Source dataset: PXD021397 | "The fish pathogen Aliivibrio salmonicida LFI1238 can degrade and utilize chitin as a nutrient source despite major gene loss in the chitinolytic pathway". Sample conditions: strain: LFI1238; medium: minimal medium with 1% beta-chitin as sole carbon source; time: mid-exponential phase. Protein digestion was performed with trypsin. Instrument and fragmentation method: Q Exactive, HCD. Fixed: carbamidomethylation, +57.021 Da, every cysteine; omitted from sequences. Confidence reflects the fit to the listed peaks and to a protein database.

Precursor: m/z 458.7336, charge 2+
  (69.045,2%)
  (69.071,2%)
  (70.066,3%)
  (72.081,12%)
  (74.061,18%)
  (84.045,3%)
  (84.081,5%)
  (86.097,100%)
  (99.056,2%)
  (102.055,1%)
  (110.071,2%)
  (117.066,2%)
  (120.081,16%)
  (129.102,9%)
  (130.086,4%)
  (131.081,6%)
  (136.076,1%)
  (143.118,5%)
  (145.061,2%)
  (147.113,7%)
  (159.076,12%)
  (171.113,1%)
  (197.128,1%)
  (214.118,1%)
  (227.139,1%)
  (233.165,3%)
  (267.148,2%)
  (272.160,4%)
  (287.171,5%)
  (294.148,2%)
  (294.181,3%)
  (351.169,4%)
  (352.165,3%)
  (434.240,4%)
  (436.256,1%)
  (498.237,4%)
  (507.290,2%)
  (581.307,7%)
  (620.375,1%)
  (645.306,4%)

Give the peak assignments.
- 86.097: L/I immonium
- 74.061: a1
- 120.081: F immonium
- 159.076: b2
- 129.102: y1-H2O
- 147.113: y1
- 581.307: y5-CH4SO
- 131.081: a2
- 84.081: K-NH3 immonium
- 287.171: y3-CH4SO
- 143.118: GI-CO internal
- 434.240: y4-CH4SO
- 645.306: y5
- 351.169: y3
- 498.237: y4
- 272.160: b3
- 130.086: y1-NH3
- 352.165: FFG internal
- 294.148: y2
- 171.113: GI internal

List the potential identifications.
TGIFFGM(ox)K
Confidence: very high, 99%

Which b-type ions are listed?
b2 and b3.